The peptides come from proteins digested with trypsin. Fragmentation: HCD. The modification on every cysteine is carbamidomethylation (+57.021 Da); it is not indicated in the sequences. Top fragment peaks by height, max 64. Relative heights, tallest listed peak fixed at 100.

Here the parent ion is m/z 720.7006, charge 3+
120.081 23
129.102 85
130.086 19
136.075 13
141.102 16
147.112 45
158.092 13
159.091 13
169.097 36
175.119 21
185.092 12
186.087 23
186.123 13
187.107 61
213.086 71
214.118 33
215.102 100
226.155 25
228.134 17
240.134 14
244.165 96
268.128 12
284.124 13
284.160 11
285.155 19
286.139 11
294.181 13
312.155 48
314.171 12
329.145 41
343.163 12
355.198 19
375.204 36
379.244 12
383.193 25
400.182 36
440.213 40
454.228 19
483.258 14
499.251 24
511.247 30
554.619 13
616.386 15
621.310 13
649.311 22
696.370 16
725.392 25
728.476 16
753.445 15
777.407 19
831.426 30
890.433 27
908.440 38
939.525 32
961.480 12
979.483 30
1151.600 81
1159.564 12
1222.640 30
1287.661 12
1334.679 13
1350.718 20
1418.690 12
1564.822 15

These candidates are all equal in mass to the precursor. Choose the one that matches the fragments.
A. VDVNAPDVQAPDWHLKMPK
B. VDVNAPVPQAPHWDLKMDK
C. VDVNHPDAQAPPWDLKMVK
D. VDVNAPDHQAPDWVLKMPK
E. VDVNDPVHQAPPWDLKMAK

Choice A (VDVNAPDVQAPDWHLKMPK).

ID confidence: very high, 99%
Marked peaks:
215.102 → b2
244.165 → y2
129.102 → y1-H2O
1151.600 → y9
187.107 → a2
312.155 → internal-PDV
147.112 → y1
329.145 → internal-DVN
440.213 → internal-PDVQ
375.204 → y3
400.182 → internal-DVNA
939.525 → y7
1222.640 → y10
831.426 → y14++
511.247 → internal-PDVQA
725.392 → y12++
383.193 → internal-APDV
226.155 → y2-H2O
499.251 → b5
649.311 → internal-PDWHL
1350.718 → y11
777.407 → internal-PDWHLK
130.086 → y1-NH3
285.155 → internal-VNA
616.386 → y5
753.445 → y6
284.124 → internal-APD
159.091 → immonium W
314.171 → b3
343.163 → internal-DVQ
379.244 → internal-HLK